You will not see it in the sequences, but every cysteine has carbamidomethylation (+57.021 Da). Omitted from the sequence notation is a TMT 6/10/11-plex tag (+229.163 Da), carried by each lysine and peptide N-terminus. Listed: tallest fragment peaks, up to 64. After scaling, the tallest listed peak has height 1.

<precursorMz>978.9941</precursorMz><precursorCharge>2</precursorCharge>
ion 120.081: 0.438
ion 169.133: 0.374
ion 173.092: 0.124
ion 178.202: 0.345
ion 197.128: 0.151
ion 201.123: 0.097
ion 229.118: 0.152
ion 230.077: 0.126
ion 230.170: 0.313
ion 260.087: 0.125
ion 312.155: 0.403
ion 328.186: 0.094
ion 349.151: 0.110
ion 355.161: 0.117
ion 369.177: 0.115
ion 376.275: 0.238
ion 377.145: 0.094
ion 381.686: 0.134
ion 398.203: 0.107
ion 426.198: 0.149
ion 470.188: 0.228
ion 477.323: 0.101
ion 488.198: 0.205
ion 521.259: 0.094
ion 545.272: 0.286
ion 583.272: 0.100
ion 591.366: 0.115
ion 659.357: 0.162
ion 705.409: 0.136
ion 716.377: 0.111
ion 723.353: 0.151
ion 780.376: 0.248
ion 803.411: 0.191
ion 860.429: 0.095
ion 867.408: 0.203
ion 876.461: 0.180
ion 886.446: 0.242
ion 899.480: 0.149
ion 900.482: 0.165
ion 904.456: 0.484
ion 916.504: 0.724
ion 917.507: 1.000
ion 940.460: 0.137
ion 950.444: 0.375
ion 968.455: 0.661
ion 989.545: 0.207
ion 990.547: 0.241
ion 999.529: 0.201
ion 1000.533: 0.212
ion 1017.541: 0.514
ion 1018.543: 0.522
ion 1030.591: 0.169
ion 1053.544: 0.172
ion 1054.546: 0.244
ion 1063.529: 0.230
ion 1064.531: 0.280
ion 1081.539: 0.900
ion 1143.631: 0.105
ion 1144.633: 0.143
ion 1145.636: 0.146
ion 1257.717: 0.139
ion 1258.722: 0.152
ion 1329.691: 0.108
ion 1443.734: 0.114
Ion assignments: 521.259 -> b3 +SGM(ox); 723.353 -> b5 +TT; 780.376 -> b6 +G; 867.408 -> b7 +S; 968.455 -> b8 +T; 1081.539 -> b9 +L; 173.092 -> y2-H2O; 659.357 -> b5-CH4SO; 716.377 -> b6-CH4SO; 803.411 -> b7-CH4SO; 904.456 -> b8-CH4SO; 950.444 -> b8-H2O; 1017.541 -> b9-CH4SO; 1063.529 -> b9-H2O; 940.460 -> a8; 1053.544 -> a9; 230.077 -> internal DGG; 312.155 -> internal PVD; 369.177 -> internal PVDG; 377.145 -> internal DGGF; 426.198 -> internal PVDGG; 120.081 -> F immonium; 230.170 -> whole tag; 1018.543 -> b9-CH4SO M+1; 1064.531 -> b9-H2O M+1
Putative IDs:
1. SGM(ox)TTGSTLPVDGGFLAT (0.90)
Elemental formula: C81[13C]4H138N19[15N]O30S
Calculated mass: 1955.9713 Da
Precursor error: +1.2 ppm
Protein's organism: Mus musculus

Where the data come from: Derived from Mus musculus. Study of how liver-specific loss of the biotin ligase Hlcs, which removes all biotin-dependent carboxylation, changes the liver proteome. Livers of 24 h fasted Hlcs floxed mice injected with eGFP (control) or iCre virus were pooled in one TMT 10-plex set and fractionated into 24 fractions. Proteins were proteolysed with trypsin. Peptides were fragmented with HCD and the spectra were recorded on Orbitrap Fusion Lumos.